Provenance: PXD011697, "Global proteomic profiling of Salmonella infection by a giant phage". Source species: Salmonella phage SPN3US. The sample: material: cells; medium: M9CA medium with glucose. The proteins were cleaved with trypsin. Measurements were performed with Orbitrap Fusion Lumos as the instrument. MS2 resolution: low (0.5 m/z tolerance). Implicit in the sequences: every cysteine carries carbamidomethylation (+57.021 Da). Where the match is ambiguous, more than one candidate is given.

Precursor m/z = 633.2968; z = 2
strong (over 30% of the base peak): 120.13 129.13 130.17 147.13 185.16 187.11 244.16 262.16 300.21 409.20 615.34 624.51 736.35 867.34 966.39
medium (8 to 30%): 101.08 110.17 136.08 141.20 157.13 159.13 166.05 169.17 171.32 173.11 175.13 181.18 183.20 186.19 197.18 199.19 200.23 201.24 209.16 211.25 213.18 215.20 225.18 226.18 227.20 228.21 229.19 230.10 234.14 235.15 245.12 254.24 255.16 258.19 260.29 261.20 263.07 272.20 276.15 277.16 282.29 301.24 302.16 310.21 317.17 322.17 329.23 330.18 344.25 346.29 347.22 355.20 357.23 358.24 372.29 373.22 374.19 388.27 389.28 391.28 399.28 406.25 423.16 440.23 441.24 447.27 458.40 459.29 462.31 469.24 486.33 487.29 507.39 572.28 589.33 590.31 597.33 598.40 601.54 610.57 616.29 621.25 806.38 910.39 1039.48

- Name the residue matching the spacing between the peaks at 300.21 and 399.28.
  The interval measures 99.07 and matches valine (V), residue mass 99.07.

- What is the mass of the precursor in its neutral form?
  1264.579 Da, found by subtracting 1.00728 from the m/z and multiplying the difference by 2.

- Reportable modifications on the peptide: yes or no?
  None to report.

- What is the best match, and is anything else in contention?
  DALVMDNTQMK
P(correct): 99%
Runners-up: -

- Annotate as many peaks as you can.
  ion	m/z
y1-H2O	129.13
y1	147.13
a2	159.13
b2-H2O	169.17
b2	187.11
a3	272.20
b3	300.21
y3-H2O	388.27
b4	399.28
y3	406.25
y4	507.39
y5	621.25
parent-H2O^2+	624.51
y6	736.35
y7	867.34
y8	966.39

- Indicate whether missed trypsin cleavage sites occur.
  None present.

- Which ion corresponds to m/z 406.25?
  m/z: 406.25 | Ion: y3 | Description: the last 3 residues (QMK), charge 1+